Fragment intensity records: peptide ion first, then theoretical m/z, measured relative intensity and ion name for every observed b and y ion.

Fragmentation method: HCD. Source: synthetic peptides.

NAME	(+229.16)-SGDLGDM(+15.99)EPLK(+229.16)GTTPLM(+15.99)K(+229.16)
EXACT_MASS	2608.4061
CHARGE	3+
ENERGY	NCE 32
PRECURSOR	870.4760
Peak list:
    317.202,18 = b1
    376.276,27 = y1
    489.251,100 = b3
    602.335,18 = b4
    659.356,9 = b5
    675.415,9 = y8 2+
    733.448,36 = y4
    774.383,91 = b6
    780.483,55 = y10 2+
    809.432,36 = b11 2+
    837.942,18 = b12 2+
    888.466,9 = b13 2+
    918.522,18 = y12 2+
    938.990,18 = b14 2+
    992.565,18 = y7
    1050.461,18 = b8
    1061.089,9 = y15 2+
END

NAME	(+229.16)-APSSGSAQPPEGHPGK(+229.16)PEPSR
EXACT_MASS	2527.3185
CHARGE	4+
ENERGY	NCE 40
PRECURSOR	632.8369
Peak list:
    175.119,29 = y1
    301.207,55 = b1
    359.204,48 = y3
    398.260,4 = b2
    471.782,5 = y6 2+
    485.292,26 = b3
    500.293,6 = y7 2+
    506.274,18 = y12 3+
    538.625,36 = y13 3+
    548.819,100 = y8 2+
    572.324,21 = b4
    585.299,24 = y5
    617.349,7 = y9 2+
    629.346,51 = b5
    645.859,27 = y10 2+
    710.381,11 = y11 2+
    716.378,84 = b6
    758.907,90 = y12 2+
    787.415,56 = b7
    807.433,82 = y13 2+
    915.473,37 = b8
    999.578,4 = y7
    1096.631,63 = y8
    1516.807,5 = y12
END

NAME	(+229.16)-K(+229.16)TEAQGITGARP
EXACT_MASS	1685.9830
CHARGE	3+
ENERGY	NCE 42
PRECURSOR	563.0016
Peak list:
    116.071,26 = y1
    272.172,7 = y2
    294.218,9 = b1 2+
    343.209,4 = y3
    344.742,11 = b2 2+
    400.230,14 = y4
    409.263,65 = b3 2+
    444.781,22 = b4 2+
    501.278,25 = y5
    508.811,42 = b5 2+
    537.321,100 = b6 2+
    587.428,4 = b1
    593.863,31 = b7 2+
    614.362,7 = y6
    644.387,14 = b8 2+
    671.383,30 = y7
    672.898,16 = b9 2+
    708.417,14 = b10 2+
    799.442,11 = y8
    817.518,5 = b3
    870.479,19 = y9
    888.555,5 = b4
    999.522,6 = y10
    1016.614,2 = b5
    1073.635,6 = b6
    1100.569,12 = y11
    1186.720,1 = b7
END

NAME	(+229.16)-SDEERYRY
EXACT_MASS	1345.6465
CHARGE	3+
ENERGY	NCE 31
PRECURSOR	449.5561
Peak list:
    182.081,9 = y1
    317.202,7 = b1
    329.177,14 = y4 2+
    338.182,11 = y2
    393.698,94 = y5 2+
    423.711,11 = b5 2+
    432.229,100 = b2
    458.220,59 = y6 2+
    501.246,30 = y3
    505.243,5 = b6 2+
    515.733,5 = y7 2+
    561.272,81 = b3
    690.314,12 = b4
END

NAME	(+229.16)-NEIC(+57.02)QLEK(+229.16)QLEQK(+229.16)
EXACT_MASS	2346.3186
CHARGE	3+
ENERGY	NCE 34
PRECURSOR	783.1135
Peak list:
    344.213,35 = b1
    376.276,96 = y1
    473.256,79 = b2
    504.334,68 = y2
    586.340,54 = b3
    616.392,82 = y6 2+
    633.377,54 = y3
    680.914,31 = y7 2+
    737.410,76 = b8 2+
    801.440,100 = b9 2+
    857.982,43 = b10 2+
    874.520,31 = y5
    881.500,56 = y10 2+
    922.503,57 = b11 2+
    938.042,38 = y11 2+
    986.532,19 = b12 2+
    987.513,24 = b6
    1002.564,21 = y12 2+
    1116.556,31 = b7
    1231.777,7 = y6
    1360.820,8 = y7
END

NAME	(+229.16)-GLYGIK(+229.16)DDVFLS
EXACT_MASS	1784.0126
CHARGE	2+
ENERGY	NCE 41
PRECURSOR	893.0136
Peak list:
    287.192,14 = b1
    400.276,15 = b2
    545.855,3 = b6 2+
    563.339,13 = b3
    603.368,14 = b7 2+
    620.361,20 = b4
    660.882,100 = b8 2+
    710.416,13 = b9 2+
    733.445,10 = b5
    783.950,8 = b10 2+
    840.492,2 = b11 2+
    1052.583,3 = y7
    1222.688,2 = y9
    1320.756,4 = b8
    1385.751,1 = y10
END

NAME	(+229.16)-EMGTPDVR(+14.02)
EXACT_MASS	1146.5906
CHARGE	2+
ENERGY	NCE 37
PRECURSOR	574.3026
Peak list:
    189.135,45 = y1
    288.203,100 = y2
    359.213,23 = b1
    490.253,9 = b2
    500.283,7 = y4
    547.275,12 = b3
    601.330,2 = y5
    648.322,27 = b4
    658.352,8 = y6
    745.375,2 = b5
    789.392,16 = y7
    860.402,76 = b6
    959.471,7 = b7
END

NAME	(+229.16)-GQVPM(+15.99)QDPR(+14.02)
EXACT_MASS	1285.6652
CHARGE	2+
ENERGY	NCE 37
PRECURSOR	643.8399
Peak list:
    189.135,7 = y1
    286.187,100 = y2
    287.192,11 = b1
    415.250,10 = b2
    514.319,19 = b3
    1001.492,6 = b7
END

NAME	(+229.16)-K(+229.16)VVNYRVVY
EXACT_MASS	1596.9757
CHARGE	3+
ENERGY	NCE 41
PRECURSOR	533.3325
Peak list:
    182.081,17 = y1
    281.150,7 = y2
    294.218,28 = b1 2+
    343.752,32 = b2 2+
    393.286,38 = b3 2+
    450.308,100 = b4 2+
    531.839,58 = b5 2+
    536.319,7 = y4
    699.382,10 = y5
    785.565,6 = b3
    813.425,26 = y6
    899.608,7 = b4
    912.494,30 = y7
    1011.562,27 = y8
END

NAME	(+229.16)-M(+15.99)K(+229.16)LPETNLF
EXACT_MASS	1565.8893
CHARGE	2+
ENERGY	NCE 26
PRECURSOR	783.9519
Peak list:
    279.170,3 = y2
    377.206,2 = b1
    494.261,1 = y4
    537.325,15 = b5 2+
    587.849,9 = b6 2+
    644.870,53 = b7 2+
    701.412,100 = b8 2+
    720.356,13 = y6
    734.464,4 = b2
    833.440,3 = y7
    847.548,14 = b3
    1073.643,3 = b5
    1174.691,2 = b6
    1190.698,4 = y8
    1288.734,2 = b7
END